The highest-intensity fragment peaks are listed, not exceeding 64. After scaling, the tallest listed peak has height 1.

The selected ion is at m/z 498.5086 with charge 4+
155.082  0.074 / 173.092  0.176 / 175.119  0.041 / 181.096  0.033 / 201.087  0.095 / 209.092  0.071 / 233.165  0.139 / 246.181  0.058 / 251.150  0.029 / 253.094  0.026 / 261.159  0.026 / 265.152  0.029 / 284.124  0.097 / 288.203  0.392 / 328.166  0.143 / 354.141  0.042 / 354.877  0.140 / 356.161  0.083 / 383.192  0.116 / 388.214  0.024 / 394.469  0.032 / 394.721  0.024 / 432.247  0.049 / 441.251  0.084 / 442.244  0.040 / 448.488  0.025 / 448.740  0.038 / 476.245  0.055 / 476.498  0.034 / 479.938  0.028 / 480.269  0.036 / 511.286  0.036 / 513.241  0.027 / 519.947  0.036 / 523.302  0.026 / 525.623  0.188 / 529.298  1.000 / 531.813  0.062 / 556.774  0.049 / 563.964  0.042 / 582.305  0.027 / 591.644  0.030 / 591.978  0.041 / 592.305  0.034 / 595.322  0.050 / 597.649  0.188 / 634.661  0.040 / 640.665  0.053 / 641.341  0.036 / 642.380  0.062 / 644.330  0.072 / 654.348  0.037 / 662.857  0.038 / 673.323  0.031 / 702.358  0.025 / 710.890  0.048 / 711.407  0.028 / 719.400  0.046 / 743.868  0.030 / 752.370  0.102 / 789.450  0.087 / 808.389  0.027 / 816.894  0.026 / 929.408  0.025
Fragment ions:
| m/z | ion |
|---|---|
| 173.092 | a2 |
| 175.119 | y1 |
| 201.087 | b2 |
| 284.124 | b3-18 |
| 288.203 | y2 |
| 354.141 | internal TDH |
| 354.877 | y8(3+) |
| 442.244 | y10(3+) |
| 448.488 | y14(4+) |
| 448.740 | y14(4+)+i |
| 479.938 | y11(3+) |
| 480.269 | y11(3+)+i |
| 523.302 | y8-17(2+) |
| 525.623 | y12(3+) |
| 531.813 | y8(2+) |
| 563.964 | y13(3+) |
| 597.649 | y14(3+) |
| 640.665 | y15(3+) |
| 654.348 | y10-17(2+) |
| 662.857 | y10(2+) |
| 710.890 | y11-17(2+) |
| 719.400 | y11(2+) |
| 929.408 | b8 |
Matches:
1. AETDHLFDLSRRFDLR, probability 0.99
Modified residues: none; Molecular formula: C87H135N27O27; Mass error: +1.6 ppm; Explained intensity: 39%; Source protein: DNA methyltransferase 1-associated protein 1 (DMAP1, Q9NPF5); Residues: 155-170; Taxon: Homo sapiens; Stretches of unproven order: F7-D8, L9-D14

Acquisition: Sample species: Homo sapiens. Recorded for this sample: strain: U2OS; treatment: hydroxyurea; time: 24 h; extract: His10-SUMO-2 conjugate purification (denaturing). Protease used: trypsin. Fragment ions were generated by HCD.